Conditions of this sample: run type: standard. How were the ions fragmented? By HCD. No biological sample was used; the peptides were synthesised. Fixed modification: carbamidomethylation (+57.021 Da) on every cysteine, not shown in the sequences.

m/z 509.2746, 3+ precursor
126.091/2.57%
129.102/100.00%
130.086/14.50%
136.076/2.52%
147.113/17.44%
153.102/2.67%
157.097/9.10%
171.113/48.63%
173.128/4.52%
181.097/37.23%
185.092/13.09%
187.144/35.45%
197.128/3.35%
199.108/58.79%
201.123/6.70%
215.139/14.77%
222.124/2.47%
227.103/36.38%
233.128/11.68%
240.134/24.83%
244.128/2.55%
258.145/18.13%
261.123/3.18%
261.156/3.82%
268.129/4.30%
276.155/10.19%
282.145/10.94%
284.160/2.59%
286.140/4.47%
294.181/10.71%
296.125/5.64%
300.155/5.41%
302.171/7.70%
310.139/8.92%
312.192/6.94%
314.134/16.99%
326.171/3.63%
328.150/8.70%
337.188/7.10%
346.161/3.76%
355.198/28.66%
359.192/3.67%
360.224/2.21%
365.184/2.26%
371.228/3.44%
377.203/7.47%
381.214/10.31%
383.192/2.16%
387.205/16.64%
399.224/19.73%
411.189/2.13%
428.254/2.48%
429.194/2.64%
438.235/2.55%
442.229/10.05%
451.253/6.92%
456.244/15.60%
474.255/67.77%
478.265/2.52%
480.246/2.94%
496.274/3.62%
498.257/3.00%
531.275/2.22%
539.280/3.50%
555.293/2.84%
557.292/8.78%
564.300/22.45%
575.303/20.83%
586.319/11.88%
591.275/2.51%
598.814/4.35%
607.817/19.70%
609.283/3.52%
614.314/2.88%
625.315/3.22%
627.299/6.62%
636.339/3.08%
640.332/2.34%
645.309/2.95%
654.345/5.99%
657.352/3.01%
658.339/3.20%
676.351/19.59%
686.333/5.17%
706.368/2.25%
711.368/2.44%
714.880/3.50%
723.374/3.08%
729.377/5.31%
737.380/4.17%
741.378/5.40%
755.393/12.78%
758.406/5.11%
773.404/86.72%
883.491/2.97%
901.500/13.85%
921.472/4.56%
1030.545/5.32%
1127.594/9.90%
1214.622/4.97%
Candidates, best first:
#1 PTISPEKPTTPTEK (99%)
Modifications: none
Bond coverage: 13 of 13
Order not fixed by the main ion series: none
Fragment ions: y_1-18 = 129.102; y_1-17 = 130.086; y_1 = 147.113; internal SP-28 = 157.097; a_2 = 171.113; internal IS-28 = 173.128; b_2-18 = 181.097; internal SP = 185.092; internal TI-28 = 187.144; internal TI-18 = 197.128; b_2 = 199.108; internal IS = 201.123; internal TI = 215.139; internal PE = 227.103; y_2-18 = 258.145; y_2 = 276.155; internal PTT-18 = 282.145; internal TIS-18 = 284.160; b_3-18 = 294.181; internal SPE-18 = 296.125; internal PTT = 300.155; internal TIS = 302.171; internal PTE-18 = 310.139; b_3 = 312.192; internal SPE = 314.134; internal PTE = 328.150; internal PEK-18 = 337.188; internal PEK = 355.198; y_3-18 = 359.192; a_4 = 371.228; y_3 = 377.203; b_4-18 = 381.214; y_7(2+) = 387.205; b_4 = 399.224; internal SPEK = 442.229; y_8(2+) = 451.253; y_4-18 = 456.244; y_4 = 474.255; b_5-18 = 478.265; b_5 = 496.274; internal PTTPT = 498.257; y_10-18(2+) = 555.293; y_5-18 = 557.292; y_10(2+) = 564.300; y_5 = 575.303; y_11-18(2+) = 598.814; y_11(2+) = 607.817; b_6 = 625.315; internal PTTPTE = 627.299; internal PEKPTT = 654.345; y_6-18 = 658.339; y_6 = 676.351; y_13-17(2+) = 706.368; y_13(2+) = 714.880; y_7-18 = 755.393; y_7 = 773.404; y_8-18 = 883.491; y_8 = 901.500; y_9 = 1030.545; y_10 = 1127.594; y_11 = 1214.622